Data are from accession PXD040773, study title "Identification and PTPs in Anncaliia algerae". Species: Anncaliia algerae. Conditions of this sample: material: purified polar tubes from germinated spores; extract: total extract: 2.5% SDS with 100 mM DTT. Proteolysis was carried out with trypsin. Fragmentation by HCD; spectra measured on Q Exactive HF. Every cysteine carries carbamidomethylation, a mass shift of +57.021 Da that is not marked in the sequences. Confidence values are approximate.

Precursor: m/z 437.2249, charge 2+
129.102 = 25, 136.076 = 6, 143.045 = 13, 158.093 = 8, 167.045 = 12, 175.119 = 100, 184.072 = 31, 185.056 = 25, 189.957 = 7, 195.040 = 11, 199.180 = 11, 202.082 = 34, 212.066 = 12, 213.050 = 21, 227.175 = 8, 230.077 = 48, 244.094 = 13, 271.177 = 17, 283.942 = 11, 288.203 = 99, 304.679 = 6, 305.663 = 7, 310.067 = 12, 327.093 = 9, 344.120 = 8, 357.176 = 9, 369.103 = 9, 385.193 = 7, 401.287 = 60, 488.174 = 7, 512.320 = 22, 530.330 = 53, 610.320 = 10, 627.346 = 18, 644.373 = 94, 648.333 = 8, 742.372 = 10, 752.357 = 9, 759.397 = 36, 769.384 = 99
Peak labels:
- y1, 175.119
- y2, 288.203
- y3, 401.287
- y4, 530.330
- y5, 644.373
- y6, 759.397
- b2, 230.077
- b3, 344.120
- y1-NH3, 158.093
- y2-NH3, 271.177
- y4-H2O, 512.320
- y5-NH3, 627.346
- y6-NH3, 742.372
- b2-H2O, 212.066
- b2-NH3, 213.050
- b3-NH3, 327.093
- a2, 202.082
- IL-CO internal, 199.180
- IL internal, 227.175
- NE internal, 244.094
- NEI internal, 357.176
Likeliest peptide: NDNEILR, 99%
PTMs: none
Theoretical neutral mass: 872.4352 Da
Precursor mass error: +0.1 ppm
Explained intensity: 69%
Cleavages seen: 6 of 6
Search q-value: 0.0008
Taxon: Anncaliia algerae
Precursor neutral mass: 872.435 Da